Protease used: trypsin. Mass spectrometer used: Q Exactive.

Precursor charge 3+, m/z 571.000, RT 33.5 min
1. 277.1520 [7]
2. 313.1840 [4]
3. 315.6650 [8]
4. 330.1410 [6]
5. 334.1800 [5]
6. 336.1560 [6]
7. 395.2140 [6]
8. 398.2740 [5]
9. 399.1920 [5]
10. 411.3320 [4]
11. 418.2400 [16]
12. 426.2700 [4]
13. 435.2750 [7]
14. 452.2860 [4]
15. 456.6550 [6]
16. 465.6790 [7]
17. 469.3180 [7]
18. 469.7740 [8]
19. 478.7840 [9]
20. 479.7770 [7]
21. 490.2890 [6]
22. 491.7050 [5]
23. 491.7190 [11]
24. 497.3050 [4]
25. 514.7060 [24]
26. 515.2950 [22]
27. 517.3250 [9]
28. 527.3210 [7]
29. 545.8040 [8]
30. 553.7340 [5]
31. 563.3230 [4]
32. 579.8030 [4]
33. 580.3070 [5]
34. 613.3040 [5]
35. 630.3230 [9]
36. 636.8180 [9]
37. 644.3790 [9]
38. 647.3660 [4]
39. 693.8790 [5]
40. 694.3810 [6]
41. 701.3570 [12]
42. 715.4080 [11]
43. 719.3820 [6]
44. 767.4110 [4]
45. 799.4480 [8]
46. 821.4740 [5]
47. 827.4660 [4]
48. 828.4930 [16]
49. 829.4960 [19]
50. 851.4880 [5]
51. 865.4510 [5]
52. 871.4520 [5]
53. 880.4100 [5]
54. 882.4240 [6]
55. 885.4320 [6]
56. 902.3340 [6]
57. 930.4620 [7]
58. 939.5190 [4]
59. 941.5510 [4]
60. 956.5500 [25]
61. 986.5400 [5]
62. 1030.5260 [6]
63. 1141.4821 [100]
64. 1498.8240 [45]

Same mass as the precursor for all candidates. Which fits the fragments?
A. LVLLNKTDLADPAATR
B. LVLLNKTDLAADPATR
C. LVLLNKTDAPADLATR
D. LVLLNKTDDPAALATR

Choice A (LVLLNKTDLADPAATR). Tally of matched b and y ions: 10 for A, 7 for B, 4 for C and 4 for D.

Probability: 0.99
Peak annotations:
y6++	315.6650
y4	418.2400
b9-NH3++	497.3050
y5	515.2950
y11++	579.8030
y11++ iso1	580.3070
y6-NH3	613.3040
y6	630.3230
b12++	647.3660
y7	701.3570
y15++	799.4480
y10	1030.5260
y14	1498.8240